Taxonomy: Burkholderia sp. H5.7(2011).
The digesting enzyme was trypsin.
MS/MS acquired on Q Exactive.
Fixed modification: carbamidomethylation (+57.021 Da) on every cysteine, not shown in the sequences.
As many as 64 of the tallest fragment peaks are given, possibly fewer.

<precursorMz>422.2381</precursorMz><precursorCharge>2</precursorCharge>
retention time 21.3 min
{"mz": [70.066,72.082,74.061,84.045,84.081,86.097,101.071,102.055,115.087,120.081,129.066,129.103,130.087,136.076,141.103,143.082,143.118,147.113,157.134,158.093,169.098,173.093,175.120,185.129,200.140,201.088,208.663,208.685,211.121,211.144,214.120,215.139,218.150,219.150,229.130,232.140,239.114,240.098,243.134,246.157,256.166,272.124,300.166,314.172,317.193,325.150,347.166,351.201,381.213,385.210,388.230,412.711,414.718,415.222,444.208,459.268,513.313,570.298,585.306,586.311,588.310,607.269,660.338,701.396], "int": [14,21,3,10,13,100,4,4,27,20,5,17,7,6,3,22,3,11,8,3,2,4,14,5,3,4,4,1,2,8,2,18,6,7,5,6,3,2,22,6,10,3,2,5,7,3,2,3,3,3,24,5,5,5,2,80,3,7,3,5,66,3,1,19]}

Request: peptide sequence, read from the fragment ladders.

The 2+ precursor ion, m/z 422.2381, has neutral mass 842.462 Da.

The y series goes from the C-terminus, and its starting value is water plus a proton (19.018):
y1 175.120: +156.102 = R
y2 246.157: +71.037 = A
y3 317.193: +71.036 = A
y4 388.230: +71.037 = A
y5 459.268: +71.038 = A
y6 588.310: +129.042 = E
y7 701.396: +113.086 = L/I
Taking the last y ion from MH+ leaves 142.07 = a gap consistent with A + A

Beginning at a proton (1.007), read the b ions from the N-terminus:
b2 143.082: +142.075 = a gap consistent with A + A
b3 256.166: +113.084 = L/I
b4 385.210: +129.044 = E

Result: [142.075]LEAAAAR, incomplete where a mass is shown. Read L as L or I.

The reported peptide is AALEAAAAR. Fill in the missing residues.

AA weighs 142.074, for the gap of 142.075.
Peptide mass: 842.461 Da (calculated).

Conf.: firm
Identified fragments:
imm. E-H2O	84.045
imm. L/I	86.097
imm. E	102.055
a2	115.087
b2	143.082
internal AL-CO	157.134
y1-NH3	158.093
internal EA-CO	173.093
y1	175.120
internal AL	185.129
internal EA	201.088
internal AAA	214.120
internal LE-CO	215.139
y2-NH3	229.130
internal LE	243.134
y2	246.157
b3	256.166
internal EAA	272.124
y3-NH3	300.166
internal ALE	314.172
y3	317.193
y7^2	351.201
b4	385.210
y4	388.230
y5	459.268
y6-H2O	570.298
y6	588.310
y7	701.396